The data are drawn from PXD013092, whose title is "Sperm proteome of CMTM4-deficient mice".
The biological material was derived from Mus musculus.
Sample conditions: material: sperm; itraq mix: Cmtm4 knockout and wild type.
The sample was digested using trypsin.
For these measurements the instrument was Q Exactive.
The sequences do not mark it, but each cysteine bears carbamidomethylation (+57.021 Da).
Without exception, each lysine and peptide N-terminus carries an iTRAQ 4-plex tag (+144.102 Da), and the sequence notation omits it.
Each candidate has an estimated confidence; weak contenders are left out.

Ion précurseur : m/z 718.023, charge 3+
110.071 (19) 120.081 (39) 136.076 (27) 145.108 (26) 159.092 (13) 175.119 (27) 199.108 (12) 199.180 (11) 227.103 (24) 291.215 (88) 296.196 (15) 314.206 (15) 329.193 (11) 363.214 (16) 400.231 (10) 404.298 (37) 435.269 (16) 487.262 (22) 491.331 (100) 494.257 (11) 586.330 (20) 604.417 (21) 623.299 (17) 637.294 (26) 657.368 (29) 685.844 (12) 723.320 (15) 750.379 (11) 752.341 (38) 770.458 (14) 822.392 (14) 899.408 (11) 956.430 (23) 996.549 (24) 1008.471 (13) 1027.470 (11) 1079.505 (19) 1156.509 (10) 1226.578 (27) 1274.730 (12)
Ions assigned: 175.119 y1 +R, 329.193 y3 +PG, 400.231 y4 +A, 487.262 y5 +S, 586.330 y6 +V, 657.368 y7 +A, 770.458 y8 +L, 996.549 y10 +PE, 363.214 b2 +AF, 494.257 b3 +M, 623.299 b4 +E, 752.341 b5 +E, 899.408 b6 +F, 956.430 b7 +G, 1027.470 b8 +A, 1156.509 b9 +E, 120.081 imm F, 145.108 cleaved tag
What it could be:
- AFMEEFGAEPELAVSAPGR - 99%
Modified residues: only the fixed ones | Formula: C93[13C]3H146N23[15N]O30S | Calculated monoisotopic mass: 2151.0428 Da | Cleavages seen: 15 of 18 | Protein's organism: Mus musculus | Measured neutral mass: 2151.047 Da | Order taken from the database: A1-F2, P10-E11, P17-G18